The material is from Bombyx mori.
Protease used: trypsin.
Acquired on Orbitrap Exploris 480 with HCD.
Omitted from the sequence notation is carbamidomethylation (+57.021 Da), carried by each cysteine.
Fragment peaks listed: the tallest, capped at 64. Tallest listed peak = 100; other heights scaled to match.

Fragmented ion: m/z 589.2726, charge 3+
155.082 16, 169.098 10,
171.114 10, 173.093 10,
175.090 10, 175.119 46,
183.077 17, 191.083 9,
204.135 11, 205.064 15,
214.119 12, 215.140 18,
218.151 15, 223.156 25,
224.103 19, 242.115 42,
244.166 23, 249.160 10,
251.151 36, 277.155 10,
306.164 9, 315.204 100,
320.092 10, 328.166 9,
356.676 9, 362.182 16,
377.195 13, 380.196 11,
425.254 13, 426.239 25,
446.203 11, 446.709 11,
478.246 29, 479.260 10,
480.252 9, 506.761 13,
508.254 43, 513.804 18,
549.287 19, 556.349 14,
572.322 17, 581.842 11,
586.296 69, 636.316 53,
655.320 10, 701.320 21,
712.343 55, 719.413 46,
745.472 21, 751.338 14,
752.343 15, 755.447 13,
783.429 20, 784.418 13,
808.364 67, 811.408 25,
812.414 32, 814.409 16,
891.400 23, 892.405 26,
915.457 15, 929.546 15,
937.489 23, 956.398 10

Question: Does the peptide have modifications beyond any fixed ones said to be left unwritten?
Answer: The answer is yes: oxidation on M8.

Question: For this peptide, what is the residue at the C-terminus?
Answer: Arginine, written R.

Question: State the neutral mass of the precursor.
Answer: Using (m/z − 1.00728) × 3, the mass is 1764.796 Da.

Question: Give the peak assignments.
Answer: 175.119: y1, 306.164: y2, 377.195: y3, 478.246: y4, 549.287: y5, 636.316: y6, 751.338: y7, 808.364: y8, 251.151: b2, 380.196: b3, 508.254: b4, 655.320: b5, 328.166: b5^2+, 712.343: b6, 356.676: b6^2+, 811.408: b7, 891.400: y9-64, 362.182: b3-18, 223.156: a2, 320.092: internal M[+15.9949]GD, 892.405: y9-64 M+1

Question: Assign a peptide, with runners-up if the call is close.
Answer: HLEQFGVM[+15.9949]GDSATAMR [99%]

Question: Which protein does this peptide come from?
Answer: Phenoloxidase subunit 1 (Q27451), residues 383 to 398; number of other genes with the same peptide: 2.

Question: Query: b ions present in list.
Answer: b2, b3, b4, b5, b6 and b7.

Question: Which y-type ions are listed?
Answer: y1, y2, y3, y4, y5, y6, y7 and y8.